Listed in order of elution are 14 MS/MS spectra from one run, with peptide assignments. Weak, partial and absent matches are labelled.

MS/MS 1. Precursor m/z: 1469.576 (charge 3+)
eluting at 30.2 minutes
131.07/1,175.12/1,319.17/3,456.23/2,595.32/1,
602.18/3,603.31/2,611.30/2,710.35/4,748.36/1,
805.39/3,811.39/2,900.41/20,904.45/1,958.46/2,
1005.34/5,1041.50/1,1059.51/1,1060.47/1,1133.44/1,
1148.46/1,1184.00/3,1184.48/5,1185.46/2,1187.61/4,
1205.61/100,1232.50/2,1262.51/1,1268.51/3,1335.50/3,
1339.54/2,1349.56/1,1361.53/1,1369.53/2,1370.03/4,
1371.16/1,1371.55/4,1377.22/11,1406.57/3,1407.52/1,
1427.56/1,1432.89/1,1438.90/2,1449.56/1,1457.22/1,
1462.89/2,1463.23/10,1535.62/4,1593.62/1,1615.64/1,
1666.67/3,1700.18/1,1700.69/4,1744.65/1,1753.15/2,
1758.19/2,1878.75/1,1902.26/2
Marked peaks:
mz,ion
175.12,y1 +R
319.17,y3 +GS
456.23,y4 +H
900.41,y8
1262.51,y11 +C[+57.0215]SD
1666.67,y14 +EFQ
1878.75,y16 +PD
1148.46,y19^2+ +TC[+57.0215]R
1184.00,y20^2+ +A
1406.57,y24^2+
1535.62,y26^2+ +EE
1700.69,y29^2+ +KSD
1758.19,y30^2+ +D
1902.26,y32^2+ +C[+57.0215]K
1377.22,y36^3+
602.18,b6
1005.34,b9 +C[+57.0215]KD
1133.44,b10 +K
1335.50,b12 +SD
1370.03,b24^2+
1753.15,b30^2+
1744.65,b30-NH3^2+
1462.89,precursor-H2O^3+
1463.23,precursor-NH3^3+
Peptide: C[+57.0215]DGGPDC[+57.0215]KDKSDEEN[+0.9840]C[+57.0215]AVATC[+57.0215]RPDEFQC[+57.0215]SDGNC[+57.0215]IHGSR at M+2
Posterior probability: 0.90

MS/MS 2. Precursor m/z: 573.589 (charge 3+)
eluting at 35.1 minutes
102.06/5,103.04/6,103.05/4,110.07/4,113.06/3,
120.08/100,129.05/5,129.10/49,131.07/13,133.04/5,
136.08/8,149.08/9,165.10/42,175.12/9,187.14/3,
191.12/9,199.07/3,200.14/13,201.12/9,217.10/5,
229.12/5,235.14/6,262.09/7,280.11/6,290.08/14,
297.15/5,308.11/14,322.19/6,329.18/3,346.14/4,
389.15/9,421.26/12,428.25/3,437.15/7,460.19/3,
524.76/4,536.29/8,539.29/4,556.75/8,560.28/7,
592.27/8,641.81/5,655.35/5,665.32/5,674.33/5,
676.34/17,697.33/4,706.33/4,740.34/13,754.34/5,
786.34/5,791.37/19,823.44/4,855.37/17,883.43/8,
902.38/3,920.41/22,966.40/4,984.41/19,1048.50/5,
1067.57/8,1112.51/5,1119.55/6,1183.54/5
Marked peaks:
mz,ion
175.12,y1 +R
322.19,y2 +F
421.26,y3 +V
536.29,y4 +D
740.34,y6 +GM[+15.9949]
855.37,y7 +N[+0.9840]
984.41,y8 +E
1112.51,y9 +K
556.75,y9^2+
1183.54,y10 +A
592.27,y10^2+
641.81,y11^2+ +V
706.33,y12^2+ +E
786.34,y13^2+ +C[+57.0215]
308.11,b2 +FC[+57.0215]
437.15,b3 +E
676.34,y6-CH4SO
791.37,y7-CH4SO
920.41,y8-CH4SO
966.40,y8-H2O
1048.50,y9-CH4SO
524.76,y9-CH4SO^2+
1119.55,y10-CH4SO
560.28,y10-CH4SO^2+
674.33,y12-CH4SO^2+
697.33,y12-H2O^2+
754.34,y13-CH4SO^2+
280.11,a2
200.14,internal AK
201.12,internal EV-CO
229.12,internal EV
262.09,internal C[+57.0215]E-CO
290.08,internal C[+57.0215]E
329.18,internal AKE
389.15,internal C[+57.0215]EV
428.25,internal EVAK
102.06,imm. E
120.08,imm. F
133.04,imm. C(cam)
Peptide: FC[+57.0215]EVAKEN[+0.9840]GM[+15.9949]DVFR
Posterior probability: 0.99

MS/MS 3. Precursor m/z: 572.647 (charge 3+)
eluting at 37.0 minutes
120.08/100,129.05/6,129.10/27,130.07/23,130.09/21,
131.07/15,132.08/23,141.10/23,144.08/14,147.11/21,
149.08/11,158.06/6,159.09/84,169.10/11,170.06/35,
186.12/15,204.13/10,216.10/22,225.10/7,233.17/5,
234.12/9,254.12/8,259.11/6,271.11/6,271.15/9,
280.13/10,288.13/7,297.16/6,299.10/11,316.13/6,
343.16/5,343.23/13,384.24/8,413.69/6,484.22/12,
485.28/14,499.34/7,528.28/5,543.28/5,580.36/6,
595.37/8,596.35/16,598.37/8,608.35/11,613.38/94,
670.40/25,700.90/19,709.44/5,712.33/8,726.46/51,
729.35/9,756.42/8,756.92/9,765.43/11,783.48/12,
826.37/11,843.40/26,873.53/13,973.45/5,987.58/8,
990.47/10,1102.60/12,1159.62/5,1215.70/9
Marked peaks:
mz,ion
147.11,y1 +K
343.23,y3 +PV
499.34,y4 +R
613.38,y5 +N
726.46,y6 +I
873.53,y7 +F
987.58,y8 +N
1102.60,y9 +D
608.35,y10^2+ +L
700.90,y11^2+ +K[+57.0215]
765.43,y12^2+ +E
316.13,b2 +WE
729.35,b5 +K[+57.0215]LD
843.40,b6 +N
990.47,b7 +F
129.10,y1-H2O
130.09,y1-NH3
596.35,y5-NH3
709.44,y6-NH3
756.42,y12-H2O^2+
756.92,y12-NH3^2+
484.22,b3-NH3
712.33,b5-NH3
826.37,b6-NH3
413.69,b6-NH3^2+
973.45,b7-NH3
288.13,a2
271.15,internal NR
343.16,internal LDN
384.24,internal INR
528.28,internal K[+57.0215]LDN
120.08,imm. F
159.09,imm. W
Peptide: WEK[+57.0215]LDNFINRPVK
Posterior probability: 0.75

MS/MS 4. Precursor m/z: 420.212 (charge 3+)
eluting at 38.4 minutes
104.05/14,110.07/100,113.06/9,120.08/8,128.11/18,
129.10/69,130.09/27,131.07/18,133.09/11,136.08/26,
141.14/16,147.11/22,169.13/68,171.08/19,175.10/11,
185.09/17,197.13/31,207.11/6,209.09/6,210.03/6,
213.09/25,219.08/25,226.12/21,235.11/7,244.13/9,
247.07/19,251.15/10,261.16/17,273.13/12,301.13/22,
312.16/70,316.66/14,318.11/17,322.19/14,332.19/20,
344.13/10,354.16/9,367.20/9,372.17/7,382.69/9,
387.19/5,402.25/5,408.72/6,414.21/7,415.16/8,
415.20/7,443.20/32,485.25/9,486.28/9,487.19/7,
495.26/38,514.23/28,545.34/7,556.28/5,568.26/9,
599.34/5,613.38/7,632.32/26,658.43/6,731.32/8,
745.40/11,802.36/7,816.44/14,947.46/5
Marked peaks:
mz,ion
147.11,y1 +K
261.16,y2 +N
332.19,y3 +A
495.26,y4 +Y
632.32,y5 +H
316.66,y5^2+
745.40,y6 +L
816.44,y7 +A
408.72,y7^2+
197.13,b2 +[+26.0157]-VA
312.16,b3 +D
443.20,b4 +M
514.23,b5 +A
382.69,b7^2+ +LH
129.10,y1-H2O
130.09,y1-NH3
244.13,y2-NH3
169.13,a2
415.20,a4
414.21,precursor-H2O^3+
207.11,internal YA-CO
219.08,internal DM-CO
235.11,internal YA
247.07,internal DM
251.15,internal LH
273.13,internal HY-CO
301.13,internal HY
318.11,internal ADM
322.19,internal ALH
372.17,internal HYA
485.25,internal ALHY
104.05,imm. M
110.07,imm. H
136.08,imm. Y
Peptide: [+26.0157]-VADMALHYANK
Posterior probability: 0.90

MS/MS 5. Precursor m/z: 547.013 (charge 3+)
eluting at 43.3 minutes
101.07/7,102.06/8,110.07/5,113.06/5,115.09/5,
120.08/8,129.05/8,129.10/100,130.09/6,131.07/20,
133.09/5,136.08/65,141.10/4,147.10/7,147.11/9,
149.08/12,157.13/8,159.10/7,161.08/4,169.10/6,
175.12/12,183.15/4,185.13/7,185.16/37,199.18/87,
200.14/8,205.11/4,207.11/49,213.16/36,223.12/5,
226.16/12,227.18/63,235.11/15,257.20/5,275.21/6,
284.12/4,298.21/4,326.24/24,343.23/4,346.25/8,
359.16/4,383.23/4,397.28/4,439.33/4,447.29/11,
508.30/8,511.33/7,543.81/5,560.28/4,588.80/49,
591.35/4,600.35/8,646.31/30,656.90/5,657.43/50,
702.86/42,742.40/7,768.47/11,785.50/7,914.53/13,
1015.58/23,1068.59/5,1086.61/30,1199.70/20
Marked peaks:
mz,ion
147.11,y1 +K
275.21,y2 +K
346.25,y3 +A
447.29,y4 +T
657.43,y6 +PL
914.53,y8 +EQ
1015.58,y9 +T
508.30,y9^2+
1086.61,y10 +A
543.81,y10^2+
1199.70,y11 +L
600.35,y11^2+
656.90,y12^2+ +I
227.18,b2 +LL
326.24,b3 +V
439.33,b4 +I
129.10,y1-H2O
130.09,y1-NH3
257.20,y2-H2O
768.47,y7-NH3
591.35,y11-H2O^2+
199.18,a2
298.21,internal ILA
359.16,internal TEQ
383.23,internal PLTA
397.28,internal VILA
511.33,internal PLTAK
101.07,imm. Q
102.06,imm. E
Peptide: LLVILATEQPLTAKK at M+1
Posterior probability: 0.99

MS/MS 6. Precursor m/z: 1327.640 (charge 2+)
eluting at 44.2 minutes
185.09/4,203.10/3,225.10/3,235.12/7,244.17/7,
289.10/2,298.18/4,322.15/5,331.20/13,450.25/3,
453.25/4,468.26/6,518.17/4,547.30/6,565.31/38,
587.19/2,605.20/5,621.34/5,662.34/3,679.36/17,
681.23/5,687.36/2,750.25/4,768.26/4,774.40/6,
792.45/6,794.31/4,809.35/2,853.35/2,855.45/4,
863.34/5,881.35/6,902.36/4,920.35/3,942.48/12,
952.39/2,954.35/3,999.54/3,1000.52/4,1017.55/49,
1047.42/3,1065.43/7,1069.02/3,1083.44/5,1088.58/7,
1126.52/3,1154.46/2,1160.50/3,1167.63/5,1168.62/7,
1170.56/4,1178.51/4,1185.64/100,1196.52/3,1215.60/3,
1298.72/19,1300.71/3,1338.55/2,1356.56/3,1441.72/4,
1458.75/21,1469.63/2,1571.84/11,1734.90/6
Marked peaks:
mz,ion
244.17,y2 +PK
331.20,y3 +S
468.26,y4 +H
565.31,y5 +P
679.36,y6 +N
1017.55,y9 +PQI
1088.58,y10 +A
1185.64,y11 +P
1298.72,y12 +L
1458.75,y13 +C[+57.0215]
1571.84,y14 +L
1734.90,y15 +Y
1069.02,y19^2+
203.10,b2 +TT
1083.44,b10
1196.52,b11 +L
1356.56,b12 +C[+57.0215]
1469.63,b13 +L
450.25,y4-H2O
547.30,y5-H2O
999.54,y9-H2O
1000.52,y9-NH3
1167.63,y11-H2O
1168.62,y11-NH3
1441.72,y13-NH3
185.09,b2-H2O
298.18,b3-H2O
902.36,b9-H2O
1065.43,b10-H2O
1178.51,b11-H2O
1338.55,b12-H2O
225.10,internal HS
235.12,internal PH
289.10,internal C[+57.0215]Q
322.15,internal PHS
453.25,internal PQIN
621.34,internal PAPQIN
Peptide: TTLSN[+0.9840]GGC[+57.0215]QYLC[+57.0215]LPAPQINPHSPK
Posterior probability: 0.95

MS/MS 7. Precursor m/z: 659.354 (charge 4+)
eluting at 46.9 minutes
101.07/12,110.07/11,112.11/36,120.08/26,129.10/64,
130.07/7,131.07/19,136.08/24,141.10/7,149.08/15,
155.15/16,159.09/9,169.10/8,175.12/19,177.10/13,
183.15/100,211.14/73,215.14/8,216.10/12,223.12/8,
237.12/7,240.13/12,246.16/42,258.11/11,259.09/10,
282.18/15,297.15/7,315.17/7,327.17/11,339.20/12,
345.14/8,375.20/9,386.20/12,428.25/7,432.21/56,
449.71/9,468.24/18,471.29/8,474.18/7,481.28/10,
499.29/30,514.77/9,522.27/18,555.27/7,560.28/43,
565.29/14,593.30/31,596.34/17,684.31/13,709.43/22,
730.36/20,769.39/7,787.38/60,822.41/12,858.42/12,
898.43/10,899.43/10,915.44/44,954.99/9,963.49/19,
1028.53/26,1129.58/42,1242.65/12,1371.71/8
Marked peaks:
mz,ion
175.12,y1 +R
246.16,y2 +A
375.20,y3 +E
522.27,y4 +F
593.30,y5 +A
297.15,y5^2+
730.36,y6 +H
787.38,y7 +G
915.44,y8 +Q
1028.53,y9 +L
514.77,y9^2+
1129.58,y10 +T
565.29,y10^2+
1242.65,y11 +I
1371.71,y12 +E
858.42,y15^2+ +SQE
963.49,y17^2+ +PL
211.14,b2 +[+26.0157]-IA
282.18,b3 +A
339.20,b4 +G
468.24,b5 +E
596.34,b6 +K
709.43,b7 +I
449.71,y8-NH3^2+
954.99,y17-NH3^2+
112.11,a1
183.15,a2
215.14,internal IT
216.10,internal SQ
258.11,internal QE
259.09,internal EE
315.17,internal GEK
345.14,internal SQE
386.20,internal AGEK
428.25,internal GEKI
474.18,internal SQEE
555.27,internal PLSQE
101.07,imm. Q
110.07,imm. H
120.08,imm. F
Peptide: [+26.0157]-IAAGEKIPLSQEEITLQGHAFEAR
Posterior probability: 0.90

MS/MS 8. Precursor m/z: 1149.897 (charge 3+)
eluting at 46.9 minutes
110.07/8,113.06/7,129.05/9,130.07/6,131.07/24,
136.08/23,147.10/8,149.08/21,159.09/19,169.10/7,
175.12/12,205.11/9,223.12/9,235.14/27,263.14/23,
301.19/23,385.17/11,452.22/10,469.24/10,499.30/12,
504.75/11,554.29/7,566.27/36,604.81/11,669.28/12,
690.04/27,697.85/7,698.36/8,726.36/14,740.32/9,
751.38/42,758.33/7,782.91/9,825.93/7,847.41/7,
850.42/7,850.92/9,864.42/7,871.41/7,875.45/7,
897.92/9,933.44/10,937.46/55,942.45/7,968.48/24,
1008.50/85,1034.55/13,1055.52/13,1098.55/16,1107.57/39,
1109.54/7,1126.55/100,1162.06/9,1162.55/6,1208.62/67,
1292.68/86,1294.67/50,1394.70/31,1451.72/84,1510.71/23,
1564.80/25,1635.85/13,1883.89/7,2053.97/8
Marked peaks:
mz,ion
175.12,y1 +R
452.22,y3 +NY
566.27,y4 +N
751.38,y5 +K[+57.0215]
937.46,y6 +W
469.24,y6^2+
1008.50,y7 +A
504.75,y7^2+
1107.57,y8 +V
554.29,y8^2+
1208.62,y9 +T
604.81,y9^2+
1394.70,y10 +W
697.85,y10^2+
1451.72,y11 +G
726.36,y11^2+
1564.80,y12 +L
782.91,y12^2+
1635.85,y13 +A
263.14,b2 +YV
968.48,b8
1055.52,b9 +S
1126.55,b10 +A
698.36,b13^2+ +PAT
1510.71,b14 +D
1883.89,b19
2053.97,b21 +LG
897.92,b18-H2O^2+
933.44,b19-H2O^2+
1162.06,b23-H2O^2+
1162.55,b23-NH3^2+
235.14,a2
1098.55,a10
169.10,internal AP
385.17,internal PATD
136.08,imm. Y
159.09,imm. W
Peptide: YVLTGRYDSAPATDGSGTALGWTVAWK[+57.0215]NNYR
Posterior probability: 0.90

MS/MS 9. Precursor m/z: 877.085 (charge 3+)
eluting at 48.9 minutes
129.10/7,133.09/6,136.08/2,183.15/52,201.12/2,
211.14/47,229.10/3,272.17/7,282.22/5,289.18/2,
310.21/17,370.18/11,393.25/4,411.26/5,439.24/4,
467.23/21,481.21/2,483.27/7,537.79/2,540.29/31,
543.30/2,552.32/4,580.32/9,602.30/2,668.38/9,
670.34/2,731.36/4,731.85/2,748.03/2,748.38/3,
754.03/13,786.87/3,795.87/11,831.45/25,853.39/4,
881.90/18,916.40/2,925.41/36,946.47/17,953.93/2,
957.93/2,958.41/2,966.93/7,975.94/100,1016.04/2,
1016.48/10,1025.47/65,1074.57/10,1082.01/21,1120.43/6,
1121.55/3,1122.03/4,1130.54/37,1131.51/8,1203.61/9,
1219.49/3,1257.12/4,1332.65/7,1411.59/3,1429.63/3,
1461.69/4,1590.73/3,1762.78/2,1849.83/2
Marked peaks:
mz,ion
272.17,y2 +PR
483.27,y4 +PN
540.29,y5 +G
668.38,y6 +K
831.45,y7 +Y
946.47,y8 +D
1074.57,y9 +K
537.79,y9^2+
1203.61,y10 +E
602.30,y10^2+
1332.65,y11 +E
1461.69,y12 +E
1590.73,y13 +E
795.87,y13^2+
853.39,y14^2+ +D
1762.78,y15 +G
881.90,y15^2+
1849.83,y16 +S
925.41,y16^2+
975.94,y17^2+ +T
1025.47,y18^2+ +V
1082.01,y19^2+ +L
1130.54,y20^2+ +P
754.03,y20^3+
370.18,b3 +C[+39.9949]IL
467.23,b4 +P
580.32,b5 +L
786.87,y13-H2O^2+
916.40,y16-H2O^2+
966.93,y17-H2O^2+
1122.03,y20-NH3^2+
229.10,a2
439.24,a4
552.32,a5
183.15,internal LP-CO
201.12,internal VT
211.14,internal LP
310.21,internal PLV
411.26,internal PLVT
136.08,imm. Y
Peptide: C[+39.9949]ILPLVTSGDEEEEKDYKGPNPR
Posterior probability: 0.70

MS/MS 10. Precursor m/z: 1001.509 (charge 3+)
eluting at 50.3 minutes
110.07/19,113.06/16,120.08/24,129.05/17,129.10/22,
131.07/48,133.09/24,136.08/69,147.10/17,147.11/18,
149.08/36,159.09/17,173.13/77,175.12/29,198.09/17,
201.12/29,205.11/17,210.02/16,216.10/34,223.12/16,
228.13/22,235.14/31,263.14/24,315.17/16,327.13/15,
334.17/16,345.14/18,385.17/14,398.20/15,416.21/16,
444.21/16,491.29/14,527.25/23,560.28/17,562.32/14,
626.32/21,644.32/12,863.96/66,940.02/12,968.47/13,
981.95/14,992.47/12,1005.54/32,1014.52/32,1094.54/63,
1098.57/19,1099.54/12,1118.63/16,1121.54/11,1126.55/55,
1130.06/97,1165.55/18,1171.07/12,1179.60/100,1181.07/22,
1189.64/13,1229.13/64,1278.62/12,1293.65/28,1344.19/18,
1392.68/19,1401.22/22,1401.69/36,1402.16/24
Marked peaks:
mz,ion
175.12,y1 +R
863.96,y14^2+
1014.52,y17^2+ +SVD
1094.54,y18^2+ +C[+57.0215]
1130.06,y19^2+ +A
1179.60,y20^2+ +V
1229.13,y21^2+ +V
1293.65,y22^2+ +E
1344.19,y23^2+ +T
1401.22,y24^2+ +N
201.12,b2 +SI
315.17,b3 +N
416.21,b4 +T
644.32,b6 +EV
1121.54,y19-NH3^2+
1392.68,y24-NH3^2+
398.20,b4-H2O
527.25,b5-H2O
626.32,b6-H2O
1171.07,b21-H2O^2+
1278.62,b23-H2O^2+
173.13,a2
198.09,internal NT-H2O
216.10,internal NT
228.13,internal IN
327.13,internal NTE-H2O
345.14,internal NTE
444.21,internal NTEV
110.07,imm. H
120.08,imm. F
159.09,imm. W
Peptide: SINTEVVAC[+57.0215]SVDSQFTHLAWINTPRR at M+1
Posterior probability: 0.90

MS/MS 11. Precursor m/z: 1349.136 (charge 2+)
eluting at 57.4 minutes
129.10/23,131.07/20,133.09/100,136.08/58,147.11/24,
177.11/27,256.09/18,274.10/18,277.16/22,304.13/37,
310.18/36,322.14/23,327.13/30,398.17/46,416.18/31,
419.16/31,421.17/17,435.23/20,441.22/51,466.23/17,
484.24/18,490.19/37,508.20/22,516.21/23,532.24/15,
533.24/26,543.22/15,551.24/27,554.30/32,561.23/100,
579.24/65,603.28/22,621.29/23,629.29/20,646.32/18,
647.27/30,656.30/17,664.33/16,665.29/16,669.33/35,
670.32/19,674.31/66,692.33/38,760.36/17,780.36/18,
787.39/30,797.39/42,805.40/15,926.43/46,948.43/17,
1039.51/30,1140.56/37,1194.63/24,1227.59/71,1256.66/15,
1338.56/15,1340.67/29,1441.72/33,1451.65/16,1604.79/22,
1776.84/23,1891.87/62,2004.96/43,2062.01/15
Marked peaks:
mz,ion
147.11,y1 +K
310.18,y2 +Y
441.22,y3 +M
554.30,y4 +I
669.33,y5 +D
797.39,y6 +Q
926.43,y7 +E
1039.51,y8 +L
1140.56,y9 +T
1227.59,y10 +S
1340.67,y11 +L
1441.72,y12 +T
1604.79,y13 +Y
1776.84,y15 +GD
1891.87,y16 +N[+0.9840]
2004.96,y17 +L
416.18,b5
579.24,b6 +Y
692.33,b7 +I
805.40,b8 +L
129.10,y1-H2O
780.36,y6-NH3
398.17,b5-H2O
561.23,b6-H2O
674.31,b7-H2O
787.39,b8-H2O
551.24,a6
664.33,a7
256.09,internal DGT-H2O
274.10,internal DGT
277.16,internal YI
304.13,internal GTY-H2O
322.14,internal GTY
435.23,internal GTYI
136.08,imm. Y
Peptide: AADGTYILN[+0.9840]GDYTLSTLEQDIMYK at M+1
Posterior probability: 0.90

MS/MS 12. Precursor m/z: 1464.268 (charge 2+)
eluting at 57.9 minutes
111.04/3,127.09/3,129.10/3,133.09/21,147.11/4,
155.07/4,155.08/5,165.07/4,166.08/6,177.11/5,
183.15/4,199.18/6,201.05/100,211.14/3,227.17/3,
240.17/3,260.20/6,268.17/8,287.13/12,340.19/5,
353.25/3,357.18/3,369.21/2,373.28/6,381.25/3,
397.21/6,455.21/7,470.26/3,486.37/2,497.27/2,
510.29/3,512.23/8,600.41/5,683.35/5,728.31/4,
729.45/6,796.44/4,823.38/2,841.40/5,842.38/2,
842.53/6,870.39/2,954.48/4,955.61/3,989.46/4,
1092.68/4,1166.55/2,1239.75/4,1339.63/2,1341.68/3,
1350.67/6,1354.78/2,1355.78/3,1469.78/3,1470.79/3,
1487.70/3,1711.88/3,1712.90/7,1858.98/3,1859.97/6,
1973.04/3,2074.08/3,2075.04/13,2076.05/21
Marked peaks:
mz,ion
147.11,y1 +K
260.20,y2 +L
373.28,y3 +I
486.37,y4 +I
600.41,y5 +N
729.45,y6 +E
842.53,y7 +L
955.61,y8 +L
1092.68,y9 +H
1239.75,y10 +F
1354.78,y11 +D
1469.78,y12 +D
1712.90,y14 +N[+0.9840]Q
1859.97,y15 +F
1973.04,y16 +L
1350.67,y23^2+
227.17,b2 +II
381.25,b4 +GP
954.48,b9
129.10,y1-H2O
1341.68,y23-H2O^2+
199.18,a2
353.25,a4
268.17,internal IGP
340.19,internal PLE
357.18,internal LEN
397.21,internal GPLE
455.21,internal PLED
470.26,internal LLEN
1355.78,y11 isotope
1470.79,y12 isotope
Peptide: IIGPLEDSELFN[+0.9840]QDDFHLLENIILK at M+1
Posterior probability: 0.50
Other candidates: IIGPLEDSELFNQ[+0.9840]DDFHLLENIILK at M+1 0.25; IIGPLEDSELFNQDDFHLLENIILK at M+2 0.10

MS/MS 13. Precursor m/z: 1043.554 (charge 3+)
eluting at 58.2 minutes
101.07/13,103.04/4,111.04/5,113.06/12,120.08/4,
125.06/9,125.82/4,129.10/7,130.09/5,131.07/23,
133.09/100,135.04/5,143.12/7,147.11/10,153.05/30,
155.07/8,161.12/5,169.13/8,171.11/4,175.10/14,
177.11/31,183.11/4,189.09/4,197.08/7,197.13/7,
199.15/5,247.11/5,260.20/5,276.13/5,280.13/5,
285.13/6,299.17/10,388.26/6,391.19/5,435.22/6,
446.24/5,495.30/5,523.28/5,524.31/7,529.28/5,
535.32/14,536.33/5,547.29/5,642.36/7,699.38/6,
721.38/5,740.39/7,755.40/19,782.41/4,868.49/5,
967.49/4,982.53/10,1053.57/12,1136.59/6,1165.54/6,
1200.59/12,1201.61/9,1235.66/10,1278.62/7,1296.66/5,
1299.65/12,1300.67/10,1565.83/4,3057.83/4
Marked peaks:
mz,ion
147.11,y1 +K
260.20,y2 +L
388.26,y3 +Q
535.32,y4 +F
755.40,y6 +GY
868.49,y7 +L
982.53,y8 +N
1053.57,y9 +A
1200.59,y10 +M[+15.9949]
1299.65,y11 +V
171.11,b2 +GL
299.17,b3 +Q
446.24,b4 +F
547.29,b5 +T
129.10,y1-H2O
130.09,y1-NH3
529.28,b5-H2O
642.36,b6-H2O
699.38,b7-H2O
143.12,a2
524.31,internal PVIVD
101.07,imm. Q
120.08,imm. F
Peptide: GLQFTLGTSAN[+0.9840]PVIVDTIVM[+15.9949]ANLGYFQLK at M+1
Posterior probability: 0.55
Other candidates: GLQFTLGTSANPVIVDTIVM[+15.9949]ANLGYFQLK at M+2 0.35

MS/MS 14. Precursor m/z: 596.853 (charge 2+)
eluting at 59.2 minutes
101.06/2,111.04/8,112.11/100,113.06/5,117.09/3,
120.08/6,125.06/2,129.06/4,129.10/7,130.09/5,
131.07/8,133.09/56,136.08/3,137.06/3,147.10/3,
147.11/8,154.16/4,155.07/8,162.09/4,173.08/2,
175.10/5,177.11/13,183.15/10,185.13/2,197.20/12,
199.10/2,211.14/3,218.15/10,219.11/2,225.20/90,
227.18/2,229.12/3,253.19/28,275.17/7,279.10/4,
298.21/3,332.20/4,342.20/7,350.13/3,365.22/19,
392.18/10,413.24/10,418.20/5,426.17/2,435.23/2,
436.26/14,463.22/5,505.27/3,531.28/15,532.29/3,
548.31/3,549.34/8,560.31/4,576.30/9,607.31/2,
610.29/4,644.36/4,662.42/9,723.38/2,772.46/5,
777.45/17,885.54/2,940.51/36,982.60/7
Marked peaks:
mz,ion
147.11,y1 +K
218.15,y2 +A
365.22,y3 +F
436.26,y4 +A
549.34,y5 +L
275.17,y5^2+
662.42,y6 +I
777.45,y7 +D
940.51,y8 +Y
253.19,b2 +[+26.0157]-IL
531.28,b4 +YD
644.36,b5 +I
129.10,y1-H2O
130.09,y1-NH3
112.11,a1
225.20,a2
185.13,internal LA
219.11,internal AF
227.18,internal IL
229.12,internal DI
279.10,internal YD
298.21,internal ILA
332.20,internal LAF
342.20,internal DIL
392.18,internal LYD
413.24,internal DILA
505.27,internal LYDI
120.08,imm. F
136.08,imm. Y
Peptide: [+26.0157]-ILYDILAFAK
Posterior probability: 0.90

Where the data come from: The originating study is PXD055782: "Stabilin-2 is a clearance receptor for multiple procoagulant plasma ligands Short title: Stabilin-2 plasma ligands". Material from Homo sapiens was analysed. Experimental condition: material: cultured cells incubated with human plasma; treatment: human plasma and biotin (TurboID proximity labeling); extract: streptavidin pull-down of biotinylated proteins. Protein cleavage by trypsin. Mass spectrometer: Q Exactive. Fragmentation method: HCD.